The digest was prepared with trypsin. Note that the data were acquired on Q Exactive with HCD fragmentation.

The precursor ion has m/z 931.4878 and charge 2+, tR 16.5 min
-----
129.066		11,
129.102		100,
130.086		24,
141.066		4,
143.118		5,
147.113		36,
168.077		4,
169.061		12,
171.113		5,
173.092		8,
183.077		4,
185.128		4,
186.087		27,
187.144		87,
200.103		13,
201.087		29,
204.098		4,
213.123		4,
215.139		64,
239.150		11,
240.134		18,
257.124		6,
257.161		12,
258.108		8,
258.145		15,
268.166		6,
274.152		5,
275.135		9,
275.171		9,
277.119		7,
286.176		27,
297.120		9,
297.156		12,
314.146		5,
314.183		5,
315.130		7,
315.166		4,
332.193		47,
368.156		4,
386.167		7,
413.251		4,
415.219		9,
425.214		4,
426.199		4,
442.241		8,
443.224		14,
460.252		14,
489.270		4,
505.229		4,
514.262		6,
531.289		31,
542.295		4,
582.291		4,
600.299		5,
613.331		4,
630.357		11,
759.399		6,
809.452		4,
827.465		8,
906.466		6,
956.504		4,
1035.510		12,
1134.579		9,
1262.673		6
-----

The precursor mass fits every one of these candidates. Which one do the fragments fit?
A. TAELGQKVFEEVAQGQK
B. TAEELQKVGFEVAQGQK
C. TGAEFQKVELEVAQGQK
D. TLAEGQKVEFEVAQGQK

D, peptide TLAEGQKVEFEVAQGQK. Matches among the b and y ions: 14 for A, 10 for B, 7 for C and 17 for D.

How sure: firm
Fragment ions: 147.113 [y1+], 275.171 [y2+], 332.193 [y3+], 460.252 [y4+], 531.289 [y5+], 630.357 [y6+], 759.399 [y7+], 906.466 [y8+], 1035.510 [y9+], 1134.579 [y10+], 1262.673 [y11+], 215.139 [b2+], 286.176 [b3+], 415.219 [b4+], 600.299 [b6+], 827.465 [b8+], 956.504 [b9+], 129.102 [y1-H2O+], 130.086 [y1-NH3+], 257.161 [y2-H2O+], 258.145 [y2-NH3+], 314.183 [y3-H2O+], 315.166 [y3-NH3+], 442.241 [y4-H2O+], 443.224 [y4-NH3+], 514.262 [y5-NH3+], 613.331 [y6-NH3+], 268.166 [b3-H2O+], 582.291 [b6-H2O+], 809.452 [b8-H2O+], 187.144 [a2+], 143.118 [internal VA-CO], 171.113 [internal VA], 173.092 [internal AE-CO], 183.077 [internal AE-H2O], 185.128 [internal LA], 186.087 [internal GQ], 200.103 [internal AQ], 201.087 [internal AE], 257.124 [internal AQG], 258.108 [internal AEG], 277.119 [internal EF], 297.120 [internal EGQ-H2O], 314.146 [internal QGQ], 315.130 [internal EGQ], 386.167 [internal AEGQ], 413.251 [internal GQKV], 505.229 [internal VEFE]